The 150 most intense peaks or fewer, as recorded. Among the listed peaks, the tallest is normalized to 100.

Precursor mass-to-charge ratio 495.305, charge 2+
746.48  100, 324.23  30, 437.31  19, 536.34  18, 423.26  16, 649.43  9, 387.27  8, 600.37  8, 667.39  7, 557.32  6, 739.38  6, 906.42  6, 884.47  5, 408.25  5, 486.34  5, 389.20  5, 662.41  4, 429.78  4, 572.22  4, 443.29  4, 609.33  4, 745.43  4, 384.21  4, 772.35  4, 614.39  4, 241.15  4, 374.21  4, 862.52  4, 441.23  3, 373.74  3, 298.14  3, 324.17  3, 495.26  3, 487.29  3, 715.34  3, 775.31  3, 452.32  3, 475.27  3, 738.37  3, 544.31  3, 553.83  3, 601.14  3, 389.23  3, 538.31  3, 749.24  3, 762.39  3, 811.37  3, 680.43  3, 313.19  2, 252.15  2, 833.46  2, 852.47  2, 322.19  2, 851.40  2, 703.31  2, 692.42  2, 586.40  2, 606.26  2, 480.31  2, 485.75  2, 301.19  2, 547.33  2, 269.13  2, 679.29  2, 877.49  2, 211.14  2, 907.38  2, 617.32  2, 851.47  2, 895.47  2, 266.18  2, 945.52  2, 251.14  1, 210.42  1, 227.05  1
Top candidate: DKPLIIYK
ID confidence: 98%
Share of listed intensity explained: 51%; Bond coverage: 5 of 7; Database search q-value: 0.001; From protein: Scinderin (SCIN, Q9Y6U3); Taxon: Homo sapiens
Interpreted peaks: 313.19 a3, 324.23 int. PLI, 373.74 y6²⁺, 423.26 y3, 437.31 int. PLII, 536.34 y4, 600.37 int. PLIIY, 649.43 y5, 662.41 b6-H2O, 680.43 b6, 746.48 y6

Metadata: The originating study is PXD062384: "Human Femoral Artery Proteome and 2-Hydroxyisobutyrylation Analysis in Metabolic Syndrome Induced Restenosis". Sample origin: Homo sapiens. Enzyme used for proteolysis: trypsin. Acquired on timsTOF Pro. Note that fragments of known charge are reported as if singly charged.